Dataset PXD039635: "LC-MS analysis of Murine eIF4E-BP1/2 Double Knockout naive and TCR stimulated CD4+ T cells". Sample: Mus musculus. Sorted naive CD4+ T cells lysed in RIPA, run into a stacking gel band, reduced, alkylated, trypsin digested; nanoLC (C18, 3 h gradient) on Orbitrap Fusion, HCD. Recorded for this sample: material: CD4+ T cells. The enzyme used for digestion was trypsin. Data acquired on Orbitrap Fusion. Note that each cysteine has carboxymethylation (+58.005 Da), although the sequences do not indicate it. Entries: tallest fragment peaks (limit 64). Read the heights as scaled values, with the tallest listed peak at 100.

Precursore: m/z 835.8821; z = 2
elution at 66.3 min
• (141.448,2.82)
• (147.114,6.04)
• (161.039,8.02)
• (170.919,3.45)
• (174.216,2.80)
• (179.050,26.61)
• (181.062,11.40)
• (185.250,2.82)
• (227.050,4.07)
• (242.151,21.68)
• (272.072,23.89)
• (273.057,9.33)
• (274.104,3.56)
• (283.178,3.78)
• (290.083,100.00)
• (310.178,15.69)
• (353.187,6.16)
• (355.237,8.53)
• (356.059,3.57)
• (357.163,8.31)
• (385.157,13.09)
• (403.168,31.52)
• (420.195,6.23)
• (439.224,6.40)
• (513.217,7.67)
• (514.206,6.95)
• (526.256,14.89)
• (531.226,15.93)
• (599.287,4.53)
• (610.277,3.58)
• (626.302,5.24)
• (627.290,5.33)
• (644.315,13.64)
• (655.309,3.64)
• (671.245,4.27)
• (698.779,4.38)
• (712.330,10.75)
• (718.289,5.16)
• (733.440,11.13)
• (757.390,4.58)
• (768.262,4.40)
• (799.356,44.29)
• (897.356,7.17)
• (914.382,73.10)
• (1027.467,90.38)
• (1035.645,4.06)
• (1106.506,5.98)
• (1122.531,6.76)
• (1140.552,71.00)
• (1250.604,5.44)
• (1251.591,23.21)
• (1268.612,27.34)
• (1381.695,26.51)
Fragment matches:
- y1 +K, 147.114
- y2 +Y, 310.178
- y3 +E, 439.224
- y4 +S, 526.256
- y7 +SGE, 799.356
- y8 +D, 914.382
- y9 +L, 1027.467
- y10 +L, 1140.552
- y11 +Q, 1268.612
- y12 +L, 1381.695
- b2 +CQ, 290.083
- b3 +L, 403.168
- b4 +Q, 531.226
- b5 +L, 644.315
- b6 +L, 757.390
- y8-17, 897.356
- y10-18, 1122.531
- y11-18, 1250.604
- y11-17, 1251.591
- b2-18, 272.072
- b2-17, 273.057
- b3-18, 385.157
- b4-18, 513.217
- b4-17, 514.206
- b5-18, 626.302
- b5-17, 627.290
- internal-QL, 242.151
- internal-SGE, 274.104
- internal-LQL, 355.237
Leading candidate: CQLQLLDSGESEYK (99%)
Mods: only the fixed ones; Elemental formula: C70H111N17O28S; Theoretical neutral mass: 1669.7505 Da; Precursor mass error: -0.5 ppm; Share of listed intensity explained: 82%; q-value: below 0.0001; Order not shown by the fragments: C1-Q2, S8-E10